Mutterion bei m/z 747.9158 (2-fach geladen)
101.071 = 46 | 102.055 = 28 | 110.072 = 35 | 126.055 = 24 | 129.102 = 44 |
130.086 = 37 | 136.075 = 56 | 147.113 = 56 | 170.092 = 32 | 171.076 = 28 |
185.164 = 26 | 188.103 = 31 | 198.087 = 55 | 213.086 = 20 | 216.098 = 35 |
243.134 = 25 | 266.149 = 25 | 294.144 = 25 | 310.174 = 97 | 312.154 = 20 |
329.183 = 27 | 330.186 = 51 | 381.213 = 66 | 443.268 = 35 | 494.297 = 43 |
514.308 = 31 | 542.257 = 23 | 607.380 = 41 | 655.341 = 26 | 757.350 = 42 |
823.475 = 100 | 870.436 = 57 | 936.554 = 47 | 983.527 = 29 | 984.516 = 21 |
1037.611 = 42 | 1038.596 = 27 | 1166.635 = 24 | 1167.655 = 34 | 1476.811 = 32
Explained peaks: 147.11: y1, 310.17: y2, 381.21: y3, 494.30: y4, 607.38: y5, 823.48: y7, 936.55: y8, 1037.61: y9, 216.10: b2, 329.18: b3, 129.10: y1-H2O, 130.09: y1-NH3, 198.09: b2-H2O, 312.15: b3-NH3, 757.35: b7-H2O, 870.44: b8-H2O, 983.53: b9-H2O, 984.52: b9-NH3, 1167.66: b11-H2O, 101.07: a1, 188.10: a2, 243.13: internal-LE, 330.19: internal-ICL, 443.27: internal-ICLL, 102.06: imm E, 136.08: imm Y
Top candidate: QSLETICLLLAYK
How sure: near certain, 99%
Modified residues: none
Precursor mass error: +0.5 ppm
Share of listed intensity explained: 75%
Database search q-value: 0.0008
Residues the ladder does not order: Q1-S2, C7-L8

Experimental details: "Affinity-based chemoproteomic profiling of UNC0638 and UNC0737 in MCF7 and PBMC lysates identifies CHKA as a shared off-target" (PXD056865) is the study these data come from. The specimen is from Homo sapiens. The sample: strain: MCF7; material: whole cell lysate; extract: affinity pull-down on immobilised UNC0965 (biotinylated UNC0638). The peptides come from proteins digested with trypsin. Recorded on Q Exactive. Fragment m/z values are singly charged equivalents where a charge could be assigned, and as recorded otherwise.